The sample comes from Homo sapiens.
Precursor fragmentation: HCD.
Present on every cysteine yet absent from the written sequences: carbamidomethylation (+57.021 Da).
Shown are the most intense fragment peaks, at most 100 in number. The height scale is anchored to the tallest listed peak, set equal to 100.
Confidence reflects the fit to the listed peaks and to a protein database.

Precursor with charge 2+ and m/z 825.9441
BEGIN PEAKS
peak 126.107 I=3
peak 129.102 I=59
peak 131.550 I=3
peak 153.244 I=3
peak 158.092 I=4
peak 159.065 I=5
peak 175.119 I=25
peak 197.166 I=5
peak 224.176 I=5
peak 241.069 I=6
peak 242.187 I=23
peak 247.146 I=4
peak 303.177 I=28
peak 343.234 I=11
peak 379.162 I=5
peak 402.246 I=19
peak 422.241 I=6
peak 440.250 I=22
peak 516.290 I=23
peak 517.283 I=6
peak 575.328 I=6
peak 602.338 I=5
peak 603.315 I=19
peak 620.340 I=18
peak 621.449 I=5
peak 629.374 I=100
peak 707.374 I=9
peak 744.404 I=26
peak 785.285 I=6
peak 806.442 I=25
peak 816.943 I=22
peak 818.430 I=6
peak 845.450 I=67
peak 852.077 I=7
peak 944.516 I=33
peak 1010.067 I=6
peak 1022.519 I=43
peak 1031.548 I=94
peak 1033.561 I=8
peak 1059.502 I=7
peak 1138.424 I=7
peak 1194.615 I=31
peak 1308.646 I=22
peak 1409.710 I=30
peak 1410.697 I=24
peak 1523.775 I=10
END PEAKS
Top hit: KLTNYSVTDLNVQR
Match confidence: 99%
Not ruled out: none
Calculated monoisotopic mass: 1649.8737 Da
Mass error: -0.0 ppm
Explained intensity: 78%
Peak assignments:
- y1-NH3, 158.092
- y1, 175.119
- b2-H2O, 224.176
- b2, 242.187
- y2, 303.177
- b3, 343.234
- internal TNY, 379.162
- y3, 402.246
- b4-NH3, 440.250
- y4, 516.290
- b5-NH3, 603.315
- b5, 620.340
- y5, 629.374
- b6, 707.374
- y6, 744.404
- b7, 806.442
- parent-H2O²⁺, 816.943
- y7, 845.450
- y8, 944.516
- b9, 1022.519
- y9, 1031.548
- y10, 1194.615
- y11, 1308.646
- y12, 1409.710